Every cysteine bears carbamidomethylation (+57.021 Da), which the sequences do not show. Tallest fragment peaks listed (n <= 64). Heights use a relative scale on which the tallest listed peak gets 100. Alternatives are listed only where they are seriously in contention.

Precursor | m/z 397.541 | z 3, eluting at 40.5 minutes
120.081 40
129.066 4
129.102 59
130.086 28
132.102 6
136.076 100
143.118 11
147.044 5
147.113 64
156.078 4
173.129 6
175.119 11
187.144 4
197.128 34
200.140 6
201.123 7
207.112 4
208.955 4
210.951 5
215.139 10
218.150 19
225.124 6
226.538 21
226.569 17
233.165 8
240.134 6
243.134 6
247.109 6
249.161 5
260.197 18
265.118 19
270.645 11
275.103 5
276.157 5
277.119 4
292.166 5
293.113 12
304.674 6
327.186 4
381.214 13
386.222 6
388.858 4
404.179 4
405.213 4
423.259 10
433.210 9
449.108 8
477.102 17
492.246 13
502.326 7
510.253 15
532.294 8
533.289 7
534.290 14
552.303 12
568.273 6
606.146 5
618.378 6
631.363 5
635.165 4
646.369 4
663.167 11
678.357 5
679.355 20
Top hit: YKEFIEYAK, firm
Modifications: none
Molecular formula: C58H83N11O16
Theoretical neutral mass: 1189.6019 Da
Bonds covered: 6 of 8
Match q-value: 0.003
Organism: Fervidobacterium changbaicum
Fragment assignments: 147.113: y1, 218.150: y2, 381.214: y3, 510.253: y4, 292.166: b2, 568.273: b4, 129.102: y1-H2O, 130.086: y1-NH3, 200.140: y2-H2O, 201.123: y2-NH3, 492.246: y4-H2O, 404.179: b3-NH3, 405.213: internal-KEF, 120.081: immonium F, 136.076: immonium Y

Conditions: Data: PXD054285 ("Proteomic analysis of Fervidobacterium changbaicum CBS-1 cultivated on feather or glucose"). The sample material stems from Fervidobacterium changbaicum. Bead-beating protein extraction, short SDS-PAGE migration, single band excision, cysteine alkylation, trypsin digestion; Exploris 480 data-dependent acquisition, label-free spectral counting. Sample details: strain: CBS-1; genome: CP026721. Proteolysis was carried out with trypsin. MS instrument: Orbitrap Exploris 480.